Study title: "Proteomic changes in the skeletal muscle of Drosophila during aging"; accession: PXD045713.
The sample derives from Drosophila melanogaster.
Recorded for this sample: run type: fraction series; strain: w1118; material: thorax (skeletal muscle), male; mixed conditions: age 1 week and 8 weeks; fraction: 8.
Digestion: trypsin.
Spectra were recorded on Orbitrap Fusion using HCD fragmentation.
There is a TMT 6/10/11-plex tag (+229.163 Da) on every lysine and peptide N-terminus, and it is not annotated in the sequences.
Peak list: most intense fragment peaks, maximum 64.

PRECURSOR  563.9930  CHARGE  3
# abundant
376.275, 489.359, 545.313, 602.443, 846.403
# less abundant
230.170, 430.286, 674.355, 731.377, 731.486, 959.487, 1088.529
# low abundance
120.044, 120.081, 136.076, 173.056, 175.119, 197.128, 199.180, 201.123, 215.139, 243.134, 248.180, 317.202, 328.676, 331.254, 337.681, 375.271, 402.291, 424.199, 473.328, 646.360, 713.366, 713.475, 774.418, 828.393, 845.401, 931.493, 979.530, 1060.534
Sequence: SLDEGDIELLK
Confidence: 0.99
Other contenders: none found
Modifications: only the fixed ones; Formula: C69[13C]8H130N14[15N]2O25; Intensity explained: 93%; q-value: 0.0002; Protein match: 26S proteasome regulatory subunit 7 (Rpt1, Q7KMQ0); Stretches of unproven order: none
Fragment ions: [(376.28, "y1"), (489.36, "y2"), (602.44, "y3"), (731.49, "y4"), (317.20, "b1"), (430.29, "b2"), (545.31, "b3"), (674.36, "b4"), (731.38, "b5"), (846.40, "b6"), (959.49, "b7"), (1088.53, "b8"), (713.48, "y4-H2O"), (713.37, "b5-H2O"), (828.39, "b6-H2O"), (402.29, "a2"), (646.36, "a4"), (931.49, "a7"), (1060.53, "a8"), (173.06, "int GD"), (215.14, "int IE-CO"), (243.13, "int IE"), (230.17, "whole tag")]